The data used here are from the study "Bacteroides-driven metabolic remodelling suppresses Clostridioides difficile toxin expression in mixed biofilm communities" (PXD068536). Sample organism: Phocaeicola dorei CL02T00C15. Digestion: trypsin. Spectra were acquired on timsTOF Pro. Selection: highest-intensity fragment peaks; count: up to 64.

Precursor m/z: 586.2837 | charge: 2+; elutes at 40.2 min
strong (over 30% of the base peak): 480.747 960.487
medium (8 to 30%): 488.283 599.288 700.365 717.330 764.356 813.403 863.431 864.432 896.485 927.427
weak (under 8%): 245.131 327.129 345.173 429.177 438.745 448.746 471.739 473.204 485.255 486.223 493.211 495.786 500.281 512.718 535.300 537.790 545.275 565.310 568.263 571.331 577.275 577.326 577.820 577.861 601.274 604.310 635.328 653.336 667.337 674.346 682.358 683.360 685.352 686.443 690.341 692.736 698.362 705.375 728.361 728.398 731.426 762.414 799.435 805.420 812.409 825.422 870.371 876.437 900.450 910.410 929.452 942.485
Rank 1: LMDNVNYFR [probable]
Modifications: none
Intensity explained: 12%
Protein: 2-amino-3-ketobutyrate coenzyme A ligase (kbl, A0A412ZCE0)
Location: 300-308
Order taken from the database: L1-M2, Y7-R9
Peak labels: 927.427 -> y7+, 599.288 -> y4+, 812.409 -> y6+, 698.362 -> y5+, 577.275 -> p-H2O++, 910.410 -> y7-NH3+, 245.131 -> b2+, 485.255 -> y3+